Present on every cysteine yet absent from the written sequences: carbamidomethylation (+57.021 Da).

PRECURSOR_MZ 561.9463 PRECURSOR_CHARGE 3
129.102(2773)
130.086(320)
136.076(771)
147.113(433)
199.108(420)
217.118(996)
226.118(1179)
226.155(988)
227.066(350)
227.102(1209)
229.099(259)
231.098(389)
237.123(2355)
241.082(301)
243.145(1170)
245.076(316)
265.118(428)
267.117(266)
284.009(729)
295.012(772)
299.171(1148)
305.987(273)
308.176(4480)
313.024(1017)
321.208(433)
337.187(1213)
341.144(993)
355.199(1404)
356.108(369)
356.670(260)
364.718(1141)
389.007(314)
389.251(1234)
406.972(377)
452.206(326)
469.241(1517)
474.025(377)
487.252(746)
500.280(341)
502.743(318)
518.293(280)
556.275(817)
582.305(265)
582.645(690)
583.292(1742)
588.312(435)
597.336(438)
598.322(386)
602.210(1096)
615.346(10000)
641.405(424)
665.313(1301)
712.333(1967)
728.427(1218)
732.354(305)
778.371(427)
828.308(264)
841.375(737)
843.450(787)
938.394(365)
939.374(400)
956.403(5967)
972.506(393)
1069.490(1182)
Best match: KPEPMEEDLPENKK
Match confidence: 99%
Other contenders: nothing close
Mods: none; Theoretical neutral mass: 1682.8185 Da; Error: -0.9 ppm; Species: Homo sapiens; Observed mass: 1682.817 Da; Residues whose order the peaks leave open: P4-M5, N12-K13
Peak assignments: 129.102 y1-H2O, 130.086 y1-NH3, 147.113 y1, 199.108 int(PE-CO), 226.155 b2, 227.066 int(ED-H2O), 227.102 int(PE), 229.099 int(PM), 243.145 int(NK), 245.076 int(ED), 299.171 y5-H2O++, 308.176 y5++, 337.187 b3-H2O, 341.144 int(PEN), 355.199 b3, 356.670 b6++, 364.718 y6++, 389.251 y3, 469.241 int(PENK), 500.280 y4-H2O, 518.293 y4, 556.275 parent-NH3+++, 583.292 b5, 597.336 y5-H2O, 598.322 y5-NH3, 602.210 int(PMEED), 615.346 y5, 712.333 b6, 728.427 y6, 778.371 y13++, 841.375 b7, 843.450 y7, 938.394 b8-H2O, 939.374 b8-NH3, 956.403 b8, 972.506 y8, 1069.490 b9

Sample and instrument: organism=Homo sapiens. MS/MS fragmentation: HCD.